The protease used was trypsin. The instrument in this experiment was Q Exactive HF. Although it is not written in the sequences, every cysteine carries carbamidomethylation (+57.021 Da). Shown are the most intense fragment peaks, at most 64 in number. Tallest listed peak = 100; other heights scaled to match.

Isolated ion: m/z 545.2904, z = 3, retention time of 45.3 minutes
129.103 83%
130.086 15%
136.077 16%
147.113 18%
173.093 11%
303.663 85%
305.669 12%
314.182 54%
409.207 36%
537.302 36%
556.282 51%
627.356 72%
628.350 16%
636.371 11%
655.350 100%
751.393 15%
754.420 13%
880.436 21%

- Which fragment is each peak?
  129.103 = y_1-H2O, 130.086 = y_1-NH3, 147.113 = y_1, 409.207 = y_3, 537.302 = y_4, 556.282 = b_5, 627.356 = a_6, 636.371 = y_5, 655.350 = b_6, 751.393 = y_6, 754.420 = b_7, 880.436 = y_7

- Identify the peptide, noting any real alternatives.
  GLRDNVVEDVKFDK - very strong, 99%

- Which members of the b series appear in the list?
  b5, b6 and b7.

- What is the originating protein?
  Acetolactate synthase AlsS (alsS, A0AAX1K318), residues 349 to 362.

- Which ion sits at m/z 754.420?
  You are looking at b_7 at m/z 754.420, which corresponds to the first 7 residues (GLRDNVV), charge 1+.